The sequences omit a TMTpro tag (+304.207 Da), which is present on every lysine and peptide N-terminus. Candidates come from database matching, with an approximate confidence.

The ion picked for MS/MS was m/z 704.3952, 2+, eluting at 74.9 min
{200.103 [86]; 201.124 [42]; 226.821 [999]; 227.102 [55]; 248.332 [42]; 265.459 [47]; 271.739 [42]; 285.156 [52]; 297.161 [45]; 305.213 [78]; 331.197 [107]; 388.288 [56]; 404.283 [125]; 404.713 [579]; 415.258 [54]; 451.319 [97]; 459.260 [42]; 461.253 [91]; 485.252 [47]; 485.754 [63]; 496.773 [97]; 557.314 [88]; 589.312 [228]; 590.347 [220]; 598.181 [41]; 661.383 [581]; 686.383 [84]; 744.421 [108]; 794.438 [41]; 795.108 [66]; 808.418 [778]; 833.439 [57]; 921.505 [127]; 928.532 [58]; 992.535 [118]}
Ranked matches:
1. VADAM(+15.99)LAQGVI (99%)
Bond coverage: 6 of 10; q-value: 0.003
Ions assigned:
- 285.156: int(QGV)
- 305.213: intact tag
- 404.283: b1
- 590.347: b3
- 661.383: b4
- 744.421: b5-CH4SO
- 808.418: b5
- 921.505: b6
- 992.535: b7

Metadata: The protease here was trypsin. What were the spectra measured on? Orbitrap Fusion Lumos.